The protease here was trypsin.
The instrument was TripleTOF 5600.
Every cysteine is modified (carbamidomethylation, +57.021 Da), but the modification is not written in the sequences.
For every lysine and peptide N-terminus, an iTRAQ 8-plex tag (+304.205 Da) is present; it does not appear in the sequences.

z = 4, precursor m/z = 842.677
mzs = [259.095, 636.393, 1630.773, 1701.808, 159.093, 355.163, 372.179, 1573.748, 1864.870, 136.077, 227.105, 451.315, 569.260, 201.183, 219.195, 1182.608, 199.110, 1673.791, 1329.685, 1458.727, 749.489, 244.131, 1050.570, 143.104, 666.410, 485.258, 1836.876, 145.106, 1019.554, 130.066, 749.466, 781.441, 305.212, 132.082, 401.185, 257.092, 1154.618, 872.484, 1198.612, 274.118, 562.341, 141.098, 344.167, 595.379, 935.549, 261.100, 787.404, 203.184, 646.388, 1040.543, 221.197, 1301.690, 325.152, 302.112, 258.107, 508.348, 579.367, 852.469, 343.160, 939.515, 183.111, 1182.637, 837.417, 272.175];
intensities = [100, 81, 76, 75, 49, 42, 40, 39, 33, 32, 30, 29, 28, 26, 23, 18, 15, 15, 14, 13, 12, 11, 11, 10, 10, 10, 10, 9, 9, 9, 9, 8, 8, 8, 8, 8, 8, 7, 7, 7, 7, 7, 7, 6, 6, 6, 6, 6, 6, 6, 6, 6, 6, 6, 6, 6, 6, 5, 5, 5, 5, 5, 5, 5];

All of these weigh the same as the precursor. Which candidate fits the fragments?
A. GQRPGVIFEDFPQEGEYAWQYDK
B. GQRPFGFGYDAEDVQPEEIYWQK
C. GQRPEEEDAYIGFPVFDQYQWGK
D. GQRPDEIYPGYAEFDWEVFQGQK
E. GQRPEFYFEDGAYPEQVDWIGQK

The answer is E. b and y ions with a match: 2 for A, 3 for B, 4 for C, 4 for D and 16 for E.

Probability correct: 99%
Labelled peaks:
136.077,immonium Y
159.093,immonium W
258.107,internal EQ
274.118,internal DW-CO
302.112,internal DW
305.212,cleaved tag
343.160,internal QVD
451.315,y1
562.341,y2-NH3
579.367,y2
636.393,y3
646.388,b3
749.489,y4
872.484,b5
935.549,y5
1019.554,b6
1050.570,y6
1154.618,a7
1182.608,b7
1301.690,a8
1329.685,b8
1458.727,b9
1573.748,b10
1630.773,b11
1701.808,b12
1836.876,a13
1864.870,b13